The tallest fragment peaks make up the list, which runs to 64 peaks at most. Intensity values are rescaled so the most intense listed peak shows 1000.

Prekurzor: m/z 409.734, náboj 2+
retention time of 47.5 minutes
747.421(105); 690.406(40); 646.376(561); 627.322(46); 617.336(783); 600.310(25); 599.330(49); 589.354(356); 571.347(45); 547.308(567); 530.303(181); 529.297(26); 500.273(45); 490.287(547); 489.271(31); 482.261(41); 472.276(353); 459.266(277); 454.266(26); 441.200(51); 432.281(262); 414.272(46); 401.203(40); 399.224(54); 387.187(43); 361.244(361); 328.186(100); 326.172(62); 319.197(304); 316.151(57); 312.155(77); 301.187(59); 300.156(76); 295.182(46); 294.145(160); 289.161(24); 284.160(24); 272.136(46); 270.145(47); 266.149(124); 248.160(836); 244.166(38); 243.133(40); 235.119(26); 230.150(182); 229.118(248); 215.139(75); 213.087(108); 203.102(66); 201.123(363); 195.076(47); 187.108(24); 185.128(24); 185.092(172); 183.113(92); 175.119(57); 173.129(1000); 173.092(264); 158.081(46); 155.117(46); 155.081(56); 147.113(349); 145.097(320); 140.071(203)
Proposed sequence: ATVDIATK 0.99
Modified residues: none | Theoretical neutral mass: 817.4545 Da | Intensity explained: 44% | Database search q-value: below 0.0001 | Source protein: Chemotaxis protein (B9G79_03905, A0A1Z3N5K8) | Position in protein: 52-59 | Organism: Bdellovibrio bacteriovorus | Measured neutral mass: 817.453 Da | Residues the ladder does not order: none
Peak assignments: 145.10 a2 | 147.11 y1 | 155.08 b2-H2O | 173.09 b2 | 230.15 y2-H2O | 244.17 a3 | 248.16 y2 | 300.16 internal DIA | 301.19 y3-H2O | 316.15 internal TVD | 319.20 y3 | 328.19 internal VDI | 387.19 b4 | 399.22 internal VDIA | 401.20 internal DIAT | 414.27 y4-H2O | 432.28 y4 | 472.28 a5 | 482.26 b5-H2O | 500.27 b5 | 529.30 y5-H2O | 547.31 y5 | 646.38 y6 | 747.42 y7

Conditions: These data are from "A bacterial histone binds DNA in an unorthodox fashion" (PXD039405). The protein sample was treated with trypsin for digestion. Peptide fragmentation: HCD.